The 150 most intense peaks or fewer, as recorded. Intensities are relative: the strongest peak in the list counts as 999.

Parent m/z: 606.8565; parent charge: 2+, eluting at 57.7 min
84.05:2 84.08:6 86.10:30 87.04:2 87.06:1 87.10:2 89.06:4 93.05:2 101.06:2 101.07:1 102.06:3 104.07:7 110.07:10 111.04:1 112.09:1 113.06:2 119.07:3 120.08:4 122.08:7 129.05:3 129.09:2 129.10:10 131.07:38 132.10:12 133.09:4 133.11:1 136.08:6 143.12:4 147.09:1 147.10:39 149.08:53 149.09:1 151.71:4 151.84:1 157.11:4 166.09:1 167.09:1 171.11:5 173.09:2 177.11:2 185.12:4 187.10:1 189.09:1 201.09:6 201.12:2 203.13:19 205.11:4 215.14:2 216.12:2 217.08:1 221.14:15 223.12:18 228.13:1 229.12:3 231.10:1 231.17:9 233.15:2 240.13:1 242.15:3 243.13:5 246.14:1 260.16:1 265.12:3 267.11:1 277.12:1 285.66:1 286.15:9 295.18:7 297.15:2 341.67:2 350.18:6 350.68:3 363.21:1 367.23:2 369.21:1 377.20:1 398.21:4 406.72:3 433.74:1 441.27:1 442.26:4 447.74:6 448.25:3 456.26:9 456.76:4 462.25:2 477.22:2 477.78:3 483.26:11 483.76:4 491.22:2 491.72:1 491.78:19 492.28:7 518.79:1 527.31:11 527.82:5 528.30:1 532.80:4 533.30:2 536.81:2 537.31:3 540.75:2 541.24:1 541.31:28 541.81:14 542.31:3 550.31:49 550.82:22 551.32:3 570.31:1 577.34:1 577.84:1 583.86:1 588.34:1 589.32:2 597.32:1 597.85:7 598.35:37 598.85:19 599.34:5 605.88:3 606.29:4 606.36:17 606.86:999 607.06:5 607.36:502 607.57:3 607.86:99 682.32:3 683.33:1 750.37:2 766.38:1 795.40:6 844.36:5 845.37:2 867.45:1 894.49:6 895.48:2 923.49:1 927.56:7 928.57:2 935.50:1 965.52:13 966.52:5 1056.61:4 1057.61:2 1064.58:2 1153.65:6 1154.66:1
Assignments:
mz,ion
132.10,y1 +L
231.17,y2 +V
927.56,y8
1056.61,y9 +E
286.15,b2 +RE
570.31,b4 +QR
350.18,b5++ +E
406.72,b6++ +L
456.26,b7++ +V
491.78,b8++ +A
541.31,b9++ +V
682.32,b5-NH3
341.67,b5-NH3++
795.40,b6-NH3
398.21,b6-NH3++
894.49,b7-NH3
447.74,b7-NH3++
965.52,b8-NH3
483.26,b8-NH3++
1064.58,b9-NH3
532.80,b9-NH3++
597.85,precursor-H2O++
598.35,precursor-NH3++
606.86,precursor++
84.05,E-H2O immonium
86.10,L/I immonium
101.07,Q immonium
102.06,E immonium
112.09,R-NH3 immonium
87.10,L/I immonium M+1
133.11,y1 M+1
350.68,b5++ M+1
448.25,b7-NH3++ M+1
456.76,b7++ M+1
483.76,b8-NH3++ M+1
492.28,b8++ M+1
533.30,b9-NH3++ M+1
541.81,b9++ M+1
598.85,precursor-NH3++ M+1
599.34,precursor-NH3++ M+2
607.36,precursor++ M+1
607.86,precursor++ M+2
928.57,y8 M+1
966.52,b8-NH3 M+1
1057.61,y9 M+1
Interpretation: REQRELVAVL
Match confidence: near certain
Modifications: none
Elemental formula: C52H93N17O16
Calculated mass: 1211.6986 Da
Error: -0.1 ppm
Bonds covered: 8 of 9
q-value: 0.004
Protein: Polyamine-modulated factor 1 (PMF1, Q6P1K2)
Protein positions: 192-201
Neutral mass: 1211.698 Da

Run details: The analysed material came from Homo sapiens. The sample: strain: HMy2.C1R transfected with HLA-B*40:02; material: B lymphoblastoid cells; extract: HLA class I-bound peptides (W6/32 immunoaffinity, acid elution). The spectra come from peptides that were not subjected to protease digestion. Data were collected with HCD fragmentation on Q Exactive.